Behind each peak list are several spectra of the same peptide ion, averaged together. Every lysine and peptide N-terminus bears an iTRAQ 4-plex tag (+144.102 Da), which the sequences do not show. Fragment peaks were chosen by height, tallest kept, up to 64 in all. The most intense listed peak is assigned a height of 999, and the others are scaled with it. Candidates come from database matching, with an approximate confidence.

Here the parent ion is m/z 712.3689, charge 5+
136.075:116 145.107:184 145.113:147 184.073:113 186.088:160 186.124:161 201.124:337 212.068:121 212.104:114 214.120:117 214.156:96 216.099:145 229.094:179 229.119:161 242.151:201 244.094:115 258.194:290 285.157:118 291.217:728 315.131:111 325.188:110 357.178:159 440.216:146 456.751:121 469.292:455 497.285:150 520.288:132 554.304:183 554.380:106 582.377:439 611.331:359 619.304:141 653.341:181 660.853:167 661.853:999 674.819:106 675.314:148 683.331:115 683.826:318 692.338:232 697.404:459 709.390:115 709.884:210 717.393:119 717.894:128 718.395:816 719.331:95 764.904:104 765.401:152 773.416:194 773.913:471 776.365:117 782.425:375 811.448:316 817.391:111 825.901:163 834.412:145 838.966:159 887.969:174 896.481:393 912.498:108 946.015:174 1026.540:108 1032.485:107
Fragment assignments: y1 291.22, y3 520.29, y6++ 497.29, y7++ 554.30, y8++ 611.33, y9++ 661.85, y10++ 718.40, y11++ 782.43, y12++ 838.97, y13++ 896.48, y14++ 946.02, b1 258.19, b3 469.29, b4 582.38, b5 697.40, b6 811.45, b7 912.50, b8 1026.54, y9-NH3++ 653.34, y10-H2O++ 709.39, y10-NH3++ 709.88, y11-H2O++ 773.42, y11-NH3++ 773.91, y13-NH3++ 887.97, a4 554.38, int(AN) 186.09, int(NV-CO) 186.12, int(LD-CO) 201.12, int(PN) 212.10, int(NV) 214.12, int(IQ-CO) 214.16, int(NT) 216.10, int(NN) 229.09, int(LD) 229.12, int(IQ) 242.15, int(NE) 244.09, int(ANV) 285.16, int(NEA) 315.13, int(PNL) 325.19, int(DIQ) 357.18, int(PNLD) 440.22, whole tag 145.11
Candidate sequences:
1) LPNLDNTNNNEANVVDIQLTNNSNKNDK (prob. 99%)
Mods: only the fixed ones
Bond coverage: 18 of 27

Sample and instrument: The material is from Plasmodium falciparum. Fragmentation type: HCD.